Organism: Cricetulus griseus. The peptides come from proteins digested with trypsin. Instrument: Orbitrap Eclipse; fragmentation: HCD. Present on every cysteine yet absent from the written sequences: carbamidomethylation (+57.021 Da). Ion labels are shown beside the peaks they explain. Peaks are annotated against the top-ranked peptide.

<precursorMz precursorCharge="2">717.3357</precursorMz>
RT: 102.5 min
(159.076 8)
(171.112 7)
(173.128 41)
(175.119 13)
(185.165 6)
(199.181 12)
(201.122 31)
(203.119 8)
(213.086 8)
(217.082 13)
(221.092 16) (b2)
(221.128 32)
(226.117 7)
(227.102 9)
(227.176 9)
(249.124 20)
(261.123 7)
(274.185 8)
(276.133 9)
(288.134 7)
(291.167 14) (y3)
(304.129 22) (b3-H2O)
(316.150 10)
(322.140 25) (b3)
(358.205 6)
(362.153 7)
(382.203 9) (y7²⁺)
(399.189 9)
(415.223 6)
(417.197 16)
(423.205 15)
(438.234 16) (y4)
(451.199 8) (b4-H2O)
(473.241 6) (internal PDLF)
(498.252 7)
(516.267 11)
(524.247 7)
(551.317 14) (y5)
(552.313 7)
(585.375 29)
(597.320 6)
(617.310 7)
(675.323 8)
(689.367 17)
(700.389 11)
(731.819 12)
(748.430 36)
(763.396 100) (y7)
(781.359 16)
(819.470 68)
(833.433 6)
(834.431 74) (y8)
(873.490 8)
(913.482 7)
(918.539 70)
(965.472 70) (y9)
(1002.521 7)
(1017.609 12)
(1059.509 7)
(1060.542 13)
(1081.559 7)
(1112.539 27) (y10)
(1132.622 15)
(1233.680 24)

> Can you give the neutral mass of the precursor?
A neutral mass of 1432.657 Da follows from (m/z − 1.00728) × 2.

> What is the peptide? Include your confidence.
{"YGTFMAPDLFGSK": "99%"}